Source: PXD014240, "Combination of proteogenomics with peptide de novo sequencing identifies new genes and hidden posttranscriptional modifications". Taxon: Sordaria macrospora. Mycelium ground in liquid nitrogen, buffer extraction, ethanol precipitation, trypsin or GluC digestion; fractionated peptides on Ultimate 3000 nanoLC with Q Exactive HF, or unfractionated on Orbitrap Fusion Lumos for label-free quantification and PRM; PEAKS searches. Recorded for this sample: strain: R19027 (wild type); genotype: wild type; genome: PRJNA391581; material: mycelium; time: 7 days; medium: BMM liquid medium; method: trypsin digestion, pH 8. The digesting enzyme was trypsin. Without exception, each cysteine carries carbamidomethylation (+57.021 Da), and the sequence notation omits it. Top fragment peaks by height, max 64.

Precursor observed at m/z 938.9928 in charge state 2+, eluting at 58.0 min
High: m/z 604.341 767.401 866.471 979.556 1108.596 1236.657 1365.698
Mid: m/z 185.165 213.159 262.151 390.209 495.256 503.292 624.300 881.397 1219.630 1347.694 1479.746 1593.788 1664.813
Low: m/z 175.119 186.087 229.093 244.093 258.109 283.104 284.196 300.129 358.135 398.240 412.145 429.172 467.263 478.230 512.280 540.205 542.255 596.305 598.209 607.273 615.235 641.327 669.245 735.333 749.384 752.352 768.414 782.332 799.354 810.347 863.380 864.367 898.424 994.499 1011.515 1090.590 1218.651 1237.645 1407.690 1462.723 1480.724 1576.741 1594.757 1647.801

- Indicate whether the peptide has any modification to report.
  None.

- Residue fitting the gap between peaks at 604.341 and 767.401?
  Spacing 163.060 -> tyrosine (Y), residue mass 163.063.

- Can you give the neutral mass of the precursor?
  1875.971 Da, which is the difference m/z − 1.00728 multiplied by 2.

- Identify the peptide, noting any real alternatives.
  1) VLANNEQEIVYTLQSR (almost certain)

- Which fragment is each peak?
  y1 175.119; a2 185.165; AN internal 186.087; b2 213.159; NN internal 229.093; NE internal 244.093; EQ internal 258.109; y2 262.151; b3 284.196; ANN internal 300.129; NNE internal 358.135; y3 390.209; b4 398.240; ANNE internal 429.172; b5-NH3 495.256; y4 503.292; b5 512.280; y5 604.341; b6-NH3 624.300; b6 641.327; b7-NH3 752.352; y6 767.401; y7 866.471; b8-NH3 881.397; b8 898.424; y8 979.556; b9 1011.515; y9-H2O 1090.590; y9 1108.596; y10-H2O 1218.651; y10-NH3 1219.630; y10 1236.657; y11-H2O 1347.694; y11 1365.698; y12-NH3 1462.723; y12 1479.746; y13 1593.788; y14-NH3 1647.801; y14 1664.813

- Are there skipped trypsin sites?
  There are none.